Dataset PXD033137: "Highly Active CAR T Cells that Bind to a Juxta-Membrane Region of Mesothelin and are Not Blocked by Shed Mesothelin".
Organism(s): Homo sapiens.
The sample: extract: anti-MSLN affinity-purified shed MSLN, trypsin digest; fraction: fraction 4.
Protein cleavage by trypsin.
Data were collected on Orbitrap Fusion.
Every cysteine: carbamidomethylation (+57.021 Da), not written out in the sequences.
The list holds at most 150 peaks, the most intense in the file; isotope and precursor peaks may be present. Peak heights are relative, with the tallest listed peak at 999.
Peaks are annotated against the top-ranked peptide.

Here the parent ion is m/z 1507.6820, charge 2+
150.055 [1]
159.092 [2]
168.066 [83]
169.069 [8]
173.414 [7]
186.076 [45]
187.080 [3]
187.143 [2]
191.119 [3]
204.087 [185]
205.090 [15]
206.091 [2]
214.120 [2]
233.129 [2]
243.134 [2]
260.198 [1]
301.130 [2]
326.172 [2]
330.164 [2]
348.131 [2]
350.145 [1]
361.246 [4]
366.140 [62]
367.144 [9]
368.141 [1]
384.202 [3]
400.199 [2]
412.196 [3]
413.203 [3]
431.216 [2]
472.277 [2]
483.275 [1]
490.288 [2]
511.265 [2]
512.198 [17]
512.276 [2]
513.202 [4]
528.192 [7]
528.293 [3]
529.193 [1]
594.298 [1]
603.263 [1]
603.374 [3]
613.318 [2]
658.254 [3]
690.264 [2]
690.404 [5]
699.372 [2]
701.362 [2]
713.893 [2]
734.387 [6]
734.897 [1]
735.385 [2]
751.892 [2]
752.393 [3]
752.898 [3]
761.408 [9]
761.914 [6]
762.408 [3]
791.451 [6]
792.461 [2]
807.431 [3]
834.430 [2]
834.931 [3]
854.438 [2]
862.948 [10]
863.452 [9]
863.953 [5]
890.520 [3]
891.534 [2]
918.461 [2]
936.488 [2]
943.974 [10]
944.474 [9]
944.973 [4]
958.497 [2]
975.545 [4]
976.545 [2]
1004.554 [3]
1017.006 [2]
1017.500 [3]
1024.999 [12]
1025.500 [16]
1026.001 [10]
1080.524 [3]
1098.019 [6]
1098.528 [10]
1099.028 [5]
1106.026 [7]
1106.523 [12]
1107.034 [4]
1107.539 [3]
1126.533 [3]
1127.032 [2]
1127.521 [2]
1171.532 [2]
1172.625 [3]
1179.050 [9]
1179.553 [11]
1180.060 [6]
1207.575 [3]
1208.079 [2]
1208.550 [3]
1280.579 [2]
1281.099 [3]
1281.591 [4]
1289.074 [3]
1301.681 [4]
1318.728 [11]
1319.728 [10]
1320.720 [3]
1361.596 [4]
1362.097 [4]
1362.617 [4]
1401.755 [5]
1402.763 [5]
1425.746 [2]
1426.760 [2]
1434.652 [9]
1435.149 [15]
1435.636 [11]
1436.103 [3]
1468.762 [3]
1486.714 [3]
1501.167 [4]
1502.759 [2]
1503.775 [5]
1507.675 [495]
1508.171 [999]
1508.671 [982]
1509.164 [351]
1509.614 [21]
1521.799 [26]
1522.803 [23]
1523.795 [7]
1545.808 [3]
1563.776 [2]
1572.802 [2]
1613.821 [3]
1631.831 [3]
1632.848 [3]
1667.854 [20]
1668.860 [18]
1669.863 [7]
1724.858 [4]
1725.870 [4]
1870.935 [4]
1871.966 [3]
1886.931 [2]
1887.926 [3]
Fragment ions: 361.246 is y3 +TLK, 490.288 is y4 +E, 603.374 is y5 +L, 690.404 is y6 +S, 791.451 is y7 +T, 890.520 is y8 +V, 1004.554 is y9 +N, 528.293 is b4, 958.497 is b8, 1172.625 is b10 +TL, 472.277 is y4-H2O, 412.196 is b3-NH3, 511.265 is b4-NH3, 168.066 is oxonium HexNAc-2H2O, 186.076 is oxonium HexNAc-H2O, 204.087 is oxonium HexNAc, 366.140 is oxonium HexHexNAc, 512.198 is oxonium HexHexNAcFuc, 528.192 is oxonium Hex2HexNAc, 761.408 is Y1^2+, 862.948 is Y2^2+, 943.974 is Y3^2+, 1024.999 is Y4^2+, 1106.026 is Y5^2+, 1318.728 is Y0, 1521.799 is Y1, 1870.935 is Y2+Fuc, 1886.931 is Y3, 1507.675 is parent^2+, 214.120 is int NV, 243.134 is int LE, 301.130 is int WN, 330.164 is int SLE, 400.199 is int WNV, 431.216 is int TSLE, 169.069 is oxonium HexNAc-2H2O M+1, 187.080 is oxonium HexNAc-H2O M+1, 205.090 is oxonium HexNAc M+1, 206.091 is oxonium HexNAc M+2, 367.144 is oxonium HexHexNAc M+1, 513.202 is oxonium HexHexNAcFuc M+1, 529.193 is oxonium Hex2HexNAc M+1, 761.914 is Y1^2+ M+1, 792.461 is y7 M+1, 863.452 is Y2^2+ M+1, 863.953 is Y2^2+ M+2, 944.474 is Y3^2+ M+1, 944.973 is Y3^2+ M+2, 1025.500 is Y4^2+ M+1, 1026.001 is Y4^2+ M+2, 1106.523 is Y5^2+ M+1, 1107.034 is Y5^2+ M+2, 1107.539 is Y5^2+ M+3, 1319.728 is Y0 M+1, 1320.720 is Y0 M+2, 1508.171 is parent^2+ M+1, 1508.671 is parent^2+ M+2, 1509.164 is parent^2+ M+3, 1522.803 is Y1 M+1, 1523.795 is Y1 M+2, 1887.926 is Y3 M+1
Assignment: KWNVTSLETLK carrying about 1696 Da of N-glycan of unsettled composition
ID confidence: 90%
Also possible: none
Observed mass: 3013.349 Da